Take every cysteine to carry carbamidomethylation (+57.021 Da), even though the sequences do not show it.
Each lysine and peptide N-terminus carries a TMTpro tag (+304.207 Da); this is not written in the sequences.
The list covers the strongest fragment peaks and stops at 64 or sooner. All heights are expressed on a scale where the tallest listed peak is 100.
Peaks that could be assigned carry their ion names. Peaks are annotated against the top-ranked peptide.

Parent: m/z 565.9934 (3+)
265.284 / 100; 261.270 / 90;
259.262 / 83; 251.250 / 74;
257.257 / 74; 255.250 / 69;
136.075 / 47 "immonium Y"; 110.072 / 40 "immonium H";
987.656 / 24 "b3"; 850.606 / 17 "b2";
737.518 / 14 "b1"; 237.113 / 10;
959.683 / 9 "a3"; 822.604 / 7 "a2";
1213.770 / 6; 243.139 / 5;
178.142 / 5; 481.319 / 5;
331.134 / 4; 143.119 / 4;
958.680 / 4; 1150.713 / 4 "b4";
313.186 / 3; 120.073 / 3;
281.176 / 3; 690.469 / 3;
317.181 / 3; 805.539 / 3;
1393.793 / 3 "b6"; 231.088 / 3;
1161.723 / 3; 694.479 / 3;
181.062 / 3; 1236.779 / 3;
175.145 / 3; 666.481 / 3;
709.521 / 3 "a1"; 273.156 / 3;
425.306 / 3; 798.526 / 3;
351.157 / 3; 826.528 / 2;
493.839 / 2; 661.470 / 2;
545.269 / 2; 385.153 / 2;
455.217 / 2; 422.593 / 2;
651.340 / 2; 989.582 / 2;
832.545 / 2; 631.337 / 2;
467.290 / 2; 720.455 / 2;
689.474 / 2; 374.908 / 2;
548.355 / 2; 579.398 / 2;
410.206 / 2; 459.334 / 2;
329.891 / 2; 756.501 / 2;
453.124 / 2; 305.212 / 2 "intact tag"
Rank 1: KLHYNEGLN
ID confidence: 0.30
Other contenders: something unlisted [0.70]
Measured neutral mass: 1694.958 Da

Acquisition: Source species: Cricetulus griseus. The sample: run type: fraction series; strain: CHO-K1 GS; material: cells; extract: tryptic peptides, high pH reversed-phase fraction; fraction: fraction 3. Proteolysis was carried out with trypsin. Acquired on timsTOF Pro.